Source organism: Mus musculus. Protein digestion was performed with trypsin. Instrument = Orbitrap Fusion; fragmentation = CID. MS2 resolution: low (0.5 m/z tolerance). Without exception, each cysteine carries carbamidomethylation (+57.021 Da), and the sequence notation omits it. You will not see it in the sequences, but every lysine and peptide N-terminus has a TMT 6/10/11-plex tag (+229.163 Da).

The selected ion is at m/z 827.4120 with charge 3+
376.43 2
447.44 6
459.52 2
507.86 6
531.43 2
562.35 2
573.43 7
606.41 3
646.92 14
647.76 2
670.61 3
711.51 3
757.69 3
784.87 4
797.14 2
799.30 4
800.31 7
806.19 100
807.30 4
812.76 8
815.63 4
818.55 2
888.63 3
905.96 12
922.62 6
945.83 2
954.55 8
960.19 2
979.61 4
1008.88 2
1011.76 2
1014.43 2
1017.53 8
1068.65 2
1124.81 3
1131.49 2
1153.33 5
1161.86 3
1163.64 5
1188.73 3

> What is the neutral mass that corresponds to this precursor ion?
2479.214 Da, which is the difference m/z − 1.00728 multiplied by 3.

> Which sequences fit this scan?
NNDGRIDYDEFLEFM[Oxidation]K
Chance of being right: 0.99
Also possible: n/a

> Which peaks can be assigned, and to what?
646.92: b9(2+); 905.96: b13(2+); 954.55: y13(2+); 573.43: b3; 507.86: b7(2+); 784.87: b11(2+); 979.61: b14(2+); 711.51: b10(2+); 1188.73: y7; 670.61: y3; 376.43: y1

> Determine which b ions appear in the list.
b3, b7, b9, b10, b11, b13 and b14.

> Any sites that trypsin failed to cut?
1 missed, following R5.